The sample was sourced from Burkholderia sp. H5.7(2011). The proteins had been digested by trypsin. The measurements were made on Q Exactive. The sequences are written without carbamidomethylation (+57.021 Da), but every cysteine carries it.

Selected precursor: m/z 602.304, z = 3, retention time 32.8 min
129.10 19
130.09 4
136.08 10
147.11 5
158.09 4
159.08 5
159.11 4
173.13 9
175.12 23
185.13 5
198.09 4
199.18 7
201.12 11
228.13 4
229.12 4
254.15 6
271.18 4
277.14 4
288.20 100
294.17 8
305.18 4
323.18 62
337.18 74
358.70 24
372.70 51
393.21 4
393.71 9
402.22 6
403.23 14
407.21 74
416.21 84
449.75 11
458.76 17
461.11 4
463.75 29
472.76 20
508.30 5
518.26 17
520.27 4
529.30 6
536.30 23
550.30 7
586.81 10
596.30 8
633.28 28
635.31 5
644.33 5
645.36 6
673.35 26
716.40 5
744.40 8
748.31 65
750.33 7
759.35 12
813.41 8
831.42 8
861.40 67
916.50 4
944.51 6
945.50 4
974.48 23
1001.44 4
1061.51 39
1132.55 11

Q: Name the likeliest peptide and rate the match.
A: HRLEHASLLDDDDLR
ID confidence: confident

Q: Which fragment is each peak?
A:
y_1-NH3: 158.09
internal AS: 159.08
internal SL-CO: 173.13
y_1: 175.12
internal SL: 201.12
internal LD: 229.12
y_2-NH3: 271.18
b_2-NH3: 277.14
y_2: 288.20
b_2: 294.17
b_5^2: 337.18
b_6^2: 372.70
y_3: 403.23
b_7-H2O^2: 407.21
b_7^2: 416.21
internal DDDD: 461.11
b_8-H2O^2: 463.75
b_8^2: 472.76
a_4: 508.30
y_4: 518.26
b_9^2: 529.30
b_4: 536.30
b_10^2: 586.81
prec-H2O^3: 596.30
y_5: 633.28
y_11^2: 635.31
b_11^2: 644.33
a_5: 645.36
b_5: 673.35
a_6: 716.40
b_6: 744.40
y_6: 748.31
b_13^2: 759.35
b_7-H2O: 813.41
b_7: 831.42
y_7: 861.40
b_8: 944.51
y_8: 974.48
y_9: 1061.51
y_10: 1132.55

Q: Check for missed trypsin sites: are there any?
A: Missed after R2; count 1.

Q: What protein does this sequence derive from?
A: Amidohydrolase (DPR02_19595, A0AAQ0JIM0, Burkholderia cepacia), residues 436 to 450; the same sequence is also encoded elsewhere (other genes: 2).